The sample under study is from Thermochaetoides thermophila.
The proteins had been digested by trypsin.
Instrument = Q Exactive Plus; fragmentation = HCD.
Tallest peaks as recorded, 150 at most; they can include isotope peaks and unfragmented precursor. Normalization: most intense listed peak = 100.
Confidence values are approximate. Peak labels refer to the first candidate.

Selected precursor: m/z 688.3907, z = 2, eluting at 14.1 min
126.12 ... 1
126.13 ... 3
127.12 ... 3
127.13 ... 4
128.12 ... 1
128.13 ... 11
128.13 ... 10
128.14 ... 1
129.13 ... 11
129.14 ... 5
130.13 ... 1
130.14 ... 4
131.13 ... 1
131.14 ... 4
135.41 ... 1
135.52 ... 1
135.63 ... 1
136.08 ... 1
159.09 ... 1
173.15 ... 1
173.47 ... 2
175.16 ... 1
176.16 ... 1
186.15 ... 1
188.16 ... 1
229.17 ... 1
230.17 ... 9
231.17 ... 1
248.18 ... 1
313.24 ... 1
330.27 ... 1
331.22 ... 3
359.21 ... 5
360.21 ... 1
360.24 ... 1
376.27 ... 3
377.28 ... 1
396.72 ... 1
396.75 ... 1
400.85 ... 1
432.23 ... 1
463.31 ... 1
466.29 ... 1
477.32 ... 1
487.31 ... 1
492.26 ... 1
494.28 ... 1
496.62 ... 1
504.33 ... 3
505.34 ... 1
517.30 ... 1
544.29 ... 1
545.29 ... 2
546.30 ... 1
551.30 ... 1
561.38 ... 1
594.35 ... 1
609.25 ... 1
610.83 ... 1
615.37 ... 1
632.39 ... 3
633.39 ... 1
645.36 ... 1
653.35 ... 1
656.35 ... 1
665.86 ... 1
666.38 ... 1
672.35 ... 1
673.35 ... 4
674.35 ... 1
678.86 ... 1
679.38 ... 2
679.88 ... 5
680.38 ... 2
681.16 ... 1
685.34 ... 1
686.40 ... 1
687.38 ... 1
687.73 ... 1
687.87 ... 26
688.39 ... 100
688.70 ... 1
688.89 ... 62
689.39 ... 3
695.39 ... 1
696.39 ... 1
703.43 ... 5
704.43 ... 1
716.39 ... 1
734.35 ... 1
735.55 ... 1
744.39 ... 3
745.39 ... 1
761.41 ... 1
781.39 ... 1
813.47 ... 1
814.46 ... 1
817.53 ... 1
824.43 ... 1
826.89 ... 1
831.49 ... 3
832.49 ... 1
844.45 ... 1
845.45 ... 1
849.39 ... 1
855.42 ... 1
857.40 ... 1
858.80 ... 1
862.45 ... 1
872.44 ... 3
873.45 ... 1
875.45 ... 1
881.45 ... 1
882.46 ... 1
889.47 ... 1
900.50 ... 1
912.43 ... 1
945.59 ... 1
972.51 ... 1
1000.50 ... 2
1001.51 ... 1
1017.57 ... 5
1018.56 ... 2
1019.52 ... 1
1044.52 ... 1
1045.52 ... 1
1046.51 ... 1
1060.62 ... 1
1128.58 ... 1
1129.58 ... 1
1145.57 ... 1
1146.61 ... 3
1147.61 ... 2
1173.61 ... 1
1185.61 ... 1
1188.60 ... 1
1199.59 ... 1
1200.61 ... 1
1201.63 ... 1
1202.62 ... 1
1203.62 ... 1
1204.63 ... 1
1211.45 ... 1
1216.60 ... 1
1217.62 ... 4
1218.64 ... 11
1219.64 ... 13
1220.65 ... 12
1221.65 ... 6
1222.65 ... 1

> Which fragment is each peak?
376.27 is y1 +K[+229.1629], 504.33 is y2 +Q, 632.39 is y3 +Q, 703.43 is y4 +A, 831.49 is y5 +Q, 1017.57 is y6 +W, 359.21 is b1 +[+229.1629]-E, 545.29 is b2 +W, 673.35 is b3 +Q, 744.39 is b4 +A, 872.44 is b5 +Q, 1000.50 is b6 +Q, 487.31 is y2-NH3, 615.37 is y3-NH3, 686.40 is y4-NH3, 814.46 is y5-NH3, 855.42 is b5-NH3, 331.22 is a1, 517.30 is a2, 645.36 is a3, 716.39 is a4, 844.45 is a5, 972.51 is a6, 679.38 is precursor-H2O^2, 679.88 is precursor-NH3^2, 688.39 is precursor^2, 159.09 is W immonium, 230.17 is whole tag, 126.12 is reporter ion, 126.13 is reporter ion, 127.12 is reporter ion, 127.13 is reporter ion, 128.12 is reporter ion, 128.13 is reporter ion, 128.13 is reporter ion, 128.14 is reporter ion, 129.13 is reporter ion, 129.14 is reporter ion, 130.13 is reporter ion, 130.14 is reporter ion, 131.13 is reporter ion, 131.14 is reporter ion, 231.17 is whole tag isotope, 360.21 is b1 isotope, 377.28 is y1 isotope, 505.34 is y2 isotope, 546.30 is b2 isotope, 633.39 is y3 isotope, 674.35 is b3 isotope, 680.38 is precursor-NH3^2 isotope, 688.89 is precursor^2 isotope, 689.39 is precursor^2 2nd isotope, 704.43 is y4 isotope, 745.39 is b4 isotope, 832.49 is y5 isotope, 845.45 is a5 isotope, 873.45 is b5 isotope, 1001.51 is b6 isotope, 1018.56 is y6 isotope

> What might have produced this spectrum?
[+229.1629]-EWQAQQK[+229.1629] (99%)
Probable second peptide in the scan: [+229.1629]-TYGETMSK[+229.1629] [z=2] - 463.31 is y2, 494.28 is b2, 551.30 is b3, 594.35 is y3, 695.39 is y4, 781.39 is b5, 824.43 is y5, 881.45 is y6, 912.43 is b6, 1044.52 is y7